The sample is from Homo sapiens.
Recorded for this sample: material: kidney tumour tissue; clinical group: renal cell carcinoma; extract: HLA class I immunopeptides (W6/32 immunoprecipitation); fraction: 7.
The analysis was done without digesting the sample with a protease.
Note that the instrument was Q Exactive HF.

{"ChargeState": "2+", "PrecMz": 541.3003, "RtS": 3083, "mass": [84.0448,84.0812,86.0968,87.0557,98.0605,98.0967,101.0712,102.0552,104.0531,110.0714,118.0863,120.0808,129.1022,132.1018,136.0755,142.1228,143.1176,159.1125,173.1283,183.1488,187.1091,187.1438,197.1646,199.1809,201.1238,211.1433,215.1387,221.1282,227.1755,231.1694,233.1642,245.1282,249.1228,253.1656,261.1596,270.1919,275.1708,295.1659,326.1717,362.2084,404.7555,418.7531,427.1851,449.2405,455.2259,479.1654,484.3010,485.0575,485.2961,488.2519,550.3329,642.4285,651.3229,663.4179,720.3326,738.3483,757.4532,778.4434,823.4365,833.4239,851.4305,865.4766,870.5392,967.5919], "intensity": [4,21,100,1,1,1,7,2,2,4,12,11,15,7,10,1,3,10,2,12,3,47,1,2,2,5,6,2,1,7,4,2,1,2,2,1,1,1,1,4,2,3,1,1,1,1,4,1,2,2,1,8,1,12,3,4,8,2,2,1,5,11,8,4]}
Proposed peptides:
1. KLMDYSLLV | low
2. KIMDYSLLV | low
The I/L forms fit the peaks equally well.
Neutral mass: 1080.586 Da
Peak annotations (first sequence):
118.0863 → y1+
231.1694 → y2+
488.2519 → b4+
651.3229 → b5+
738.3483 → b6+
851.4305 → b7+
720.3326 → b6-H2O+
833.4239 → b7-H2O+
823.4365 → a7+
84.0812 → Imm-K-NH3
86.0968 → Imm-L/I
104.0531 → Imm-M
136.0755 → Imm-Y